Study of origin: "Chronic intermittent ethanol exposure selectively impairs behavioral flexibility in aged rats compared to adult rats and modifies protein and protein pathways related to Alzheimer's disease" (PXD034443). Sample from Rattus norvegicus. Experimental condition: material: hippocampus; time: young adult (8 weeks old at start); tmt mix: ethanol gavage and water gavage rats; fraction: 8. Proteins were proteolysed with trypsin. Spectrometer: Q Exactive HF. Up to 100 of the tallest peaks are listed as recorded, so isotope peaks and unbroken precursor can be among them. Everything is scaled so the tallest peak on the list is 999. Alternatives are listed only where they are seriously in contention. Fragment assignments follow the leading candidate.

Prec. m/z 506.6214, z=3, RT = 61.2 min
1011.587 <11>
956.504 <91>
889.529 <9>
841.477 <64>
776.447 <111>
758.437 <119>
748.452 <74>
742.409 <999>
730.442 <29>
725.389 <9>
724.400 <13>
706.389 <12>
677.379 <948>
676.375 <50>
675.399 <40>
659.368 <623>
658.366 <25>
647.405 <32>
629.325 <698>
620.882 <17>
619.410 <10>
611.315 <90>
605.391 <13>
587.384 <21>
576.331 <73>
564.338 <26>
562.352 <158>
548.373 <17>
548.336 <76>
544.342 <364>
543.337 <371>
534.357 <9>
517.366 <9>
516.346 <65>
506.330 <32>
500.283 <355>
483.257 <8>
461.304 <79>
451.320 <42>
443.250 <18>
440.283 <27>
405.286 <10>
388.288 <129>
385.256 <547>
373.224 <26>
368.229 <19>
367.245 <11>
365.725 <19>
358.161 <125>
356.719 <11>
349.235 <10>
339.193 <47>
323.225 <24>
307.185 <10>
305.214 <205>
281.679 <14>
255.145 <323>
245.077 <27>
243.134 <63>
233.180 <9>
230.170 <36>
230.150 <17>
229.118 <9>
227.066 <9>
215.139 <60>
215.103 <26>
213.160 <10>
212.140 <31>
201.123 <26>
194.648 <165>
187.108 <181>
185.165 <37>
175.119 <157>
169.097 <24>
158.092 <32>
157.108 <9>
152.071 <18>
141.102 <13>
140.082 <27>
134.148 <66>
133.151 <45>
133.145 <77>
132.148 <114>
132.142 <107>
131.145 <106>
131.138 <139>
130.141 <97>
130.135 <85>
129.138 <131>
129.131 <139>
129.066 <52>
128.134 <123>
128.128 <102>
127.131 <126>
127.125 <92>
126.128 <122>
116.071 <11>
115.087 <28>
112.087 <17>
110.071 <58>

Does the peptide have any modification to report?
Yes, the peptide has a TMTpro tag on K2.

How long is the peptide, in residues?
Length: 10 residues.

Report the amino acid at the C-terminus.
It is arginine (R).

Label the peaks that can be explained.
175.119,y1
385.256,y3
500.283,y4
629.325,y5
742.409,y6
841.477,y7
956.504,y8
562.352,b2
281.679,b2^2
677.379,b3
339.193,b3^2
776.447,b4
889.529,b5
157.108,y1-H2O
158.092,y1-NH3
255.145,y2-NH3
367.245,y3-H2O
368.229,y3-NH3
483.257,y4-NH3
611.315,y5-H2O
724.400,y6-H2O
725.389,y6-NH3
659.368,b3-H2O
758.437,b4-H2O
534.357,a2
748.452,a4
185.165,int VL-CO
187.108,int DV-CO
201.123,int DI-CO
213.160,int VL
215.103,int DV
215.139,int LE-CO
227.066,int ED-H2O
229.118,int DI
243.134,int LE
245.077,int ED
358.161,int LED
548.336,int K[TMTpro]D
647.405,int K[TMTpro]DV
112.087,imm. R-NH3
305.214,intact tag
126.128,reporter
127.125,reporter
127.131,reporter
128.128,reporter
128.134,reporter
129.131,reporter
129.138,reporter
130.135,reporter
130.141,reporter
131.138,reporter
131.145,reporter
132.142,reporter
132.148,reporter
133.145,reporter
133.151,reporter
134.148,reporter

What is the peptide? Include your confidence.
{"EK[TMTpro]DVLEDIPR": "high, 99%"}

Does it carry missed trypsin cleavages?
1, namely after K2.